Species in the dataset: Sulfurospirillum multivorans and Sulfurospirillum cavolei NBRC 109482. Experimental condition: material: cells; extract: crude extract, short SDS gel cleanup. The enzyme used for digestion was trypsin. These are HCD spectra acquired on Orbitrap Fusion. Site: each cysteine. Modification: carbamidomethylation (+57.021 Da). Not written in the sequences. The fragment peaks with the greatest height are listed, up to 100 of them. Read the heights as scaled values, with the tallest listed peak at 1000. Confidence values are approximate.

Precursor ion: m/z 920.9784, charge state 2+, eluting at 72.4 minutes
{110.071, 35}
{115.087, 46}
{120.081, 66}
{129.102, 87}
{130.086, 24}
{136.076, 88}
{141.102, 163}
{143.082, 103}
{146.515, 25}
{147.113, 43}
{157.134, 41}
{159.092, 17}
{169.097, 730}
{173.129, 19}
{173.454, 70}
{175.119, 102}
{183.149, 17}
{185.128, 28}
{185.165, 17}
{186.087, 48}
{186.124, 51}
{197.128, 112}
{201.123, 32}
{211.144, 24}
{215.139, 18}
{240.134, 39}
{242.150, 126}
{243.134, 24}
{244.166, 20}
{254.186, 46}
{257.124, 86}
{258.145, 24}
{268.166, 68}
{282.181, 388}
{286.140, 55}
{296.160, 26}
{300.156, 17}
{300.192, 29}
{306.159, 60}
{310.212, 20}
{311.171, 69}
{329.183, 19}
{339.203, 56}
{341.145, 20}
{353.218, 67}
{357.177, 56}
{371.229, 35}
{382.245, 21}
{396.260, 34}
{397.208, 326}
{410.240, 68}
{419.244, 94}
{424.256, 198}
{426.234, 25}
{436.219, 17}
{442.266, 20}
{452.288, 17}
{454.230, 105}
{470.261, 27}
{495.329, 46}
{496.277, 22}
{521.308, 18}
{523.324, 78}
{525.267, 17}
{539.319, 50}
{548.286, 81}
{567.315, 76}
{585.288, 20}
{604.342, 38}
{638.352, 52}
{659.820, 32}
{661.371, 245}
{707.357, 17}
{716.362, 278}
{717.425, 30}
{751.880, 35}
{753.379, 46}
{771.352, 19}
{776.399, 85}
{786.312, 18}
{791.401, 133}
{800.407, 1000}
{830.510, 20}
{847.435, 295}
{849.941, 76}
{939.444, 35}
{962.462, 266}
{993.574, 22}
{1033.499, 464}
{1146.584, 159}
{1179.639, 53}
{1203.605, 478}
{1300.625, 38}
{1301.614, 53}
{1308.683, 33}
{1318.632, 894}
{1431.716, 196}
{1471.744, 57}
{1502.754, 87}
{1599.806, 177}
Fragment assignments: y1 +R (175.119), y2 +M (306.159), y3 +I (419.244), y4 +E (548.286), y5 +I (661.371), y6 +D (776.399), y7 +A (847.435), y8 +D (962.462), y9 +A (1033.499), y10 +L (1146.584), y11 +G (1203.605), y12 +N[+0.9840] (1318.632), y12++ (659.820), y13 +L (1431.716), y13++ (716.362), y14 +A (1502.754), y14++ (751.880), y15 +P (1599.806), y15++ (800.407), y16++ +V (849.941), b2 +AA (143.082), b3 +V (242.150), b4 +P (339.203), b5 +A (410.240), b6 +L (523.324), b7 +N[+0.9840] (638.352), y12-H2O (1300.625), y12-NH3 (1301.614), y13-H2O++ (707.357), y15-H2O++ (791.401), a2 (115.087), a5 (382.245), a6 (495.329), internal PA-CO (141.102), internal AL-CO (157.134), internal PA (169.097), internal AL (185.128), internal VP (197.128), internal IE-CO (215.139), internal IE (243.134), internal AVP (268.166), internal PAL (282.181), internal LN[+0.9840]G (286.140), internal ALN[+0.9840] (300.156), internal ALN[+0.9840]G (357.177), internal PALN[+0.9840] (397.208), internal PALN[+0.9840]G (454.230), internal PALN[+0.9840]GL (567.315)
Ranked matches:
1. AAVPALN[+0.9840]GLADADIEIMR | 99%
PTMs: deamidation on N7
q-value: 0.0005
Neutral mass: 1839.942 Da